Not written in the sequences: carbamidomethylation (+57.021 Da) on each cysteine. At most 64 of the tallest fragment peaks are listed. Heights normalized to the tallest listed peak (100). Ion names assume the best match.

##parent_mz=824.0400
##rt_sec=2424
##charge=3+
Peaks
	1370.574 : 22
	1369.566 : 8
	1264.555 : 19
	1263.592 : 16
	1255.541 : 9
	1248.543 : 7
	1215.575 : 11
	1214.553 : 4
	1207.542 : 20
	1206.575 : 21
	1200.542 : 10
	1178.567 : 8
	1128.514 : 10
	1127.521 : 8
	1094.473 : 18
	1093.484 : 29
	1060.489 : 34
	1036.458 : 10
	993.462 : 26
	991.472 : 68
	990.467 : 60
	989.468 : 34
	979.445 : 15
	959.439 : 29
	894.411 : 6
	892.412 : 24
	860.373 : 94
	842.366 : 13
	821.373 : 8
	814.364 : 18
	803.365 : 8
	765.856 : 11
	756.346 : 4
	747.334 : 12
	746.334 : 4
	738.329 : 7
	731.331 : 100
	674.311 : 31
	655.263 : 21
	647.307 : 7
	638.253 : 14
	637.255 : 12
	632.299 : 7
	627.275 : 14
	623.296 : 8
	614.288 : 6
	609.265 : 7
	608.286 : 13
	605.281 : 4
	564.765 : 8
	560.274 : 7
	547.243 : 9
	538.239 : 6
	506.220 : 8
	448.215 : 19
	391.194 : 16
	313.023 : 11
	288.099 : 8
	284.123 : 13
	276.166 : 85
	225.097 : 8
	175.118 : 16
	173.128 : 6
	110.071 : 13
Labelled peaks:
ion	m/z
y(1) +R	175.118
y(3) +SE	391.194
y(4) +G	448.215
y(6) +PE	674.311
y(7) +G	731.331
y(8) +E	860.373
y(9) +V	959.439
y(10) +T	1060.489
y(11) +M(+15.99)	1207.542
y(12) +G	1264.555
y(15)²⁺ +GGL	746.334
b(5)	560.274
b(6) +S	647.307
b(8) +SS	821.373
b(9) +A	892.412
b(10) +S	979.445
b(11) +G	1036.458
b(12) +G	1093.484
b(12)²⁺	547.243
b(13) +L	1206.575
b(14) +G	1263.592
b(14)²⁺	632.299
b(16)²⁺ +M(+15.99)T	756.346
y(8)-H2O	842.366
y(12)-CH4SO	1200.542
b(8)-H2O	803.365
b(12)-H2O²⁺	538.239
b(14)-H2O²⁺	623.296
b(16)-H2O²⁺	747.334
a(13)	1178.567
int(EGP)	284.123
First choice: RNTSTSSSASGGLGM(+15.99)TVEGPEGSER
Match confidence: 0.99
Mods: oxidation on M15
Elemental formula: C95H160N32O43S
Theoretical neutral mass: 2469.1038 Da
Explained intensity: 52%
Backbone bonds with an ion: 17 of 24
Organism: Homo sapiens
Stretches of unproven order: R1-T5, P20-E21, S23-E24

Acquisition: The sample was prepared from Homo sapiens. The digesting enzyme was trypsin. The experiment used HCD for fragmentation.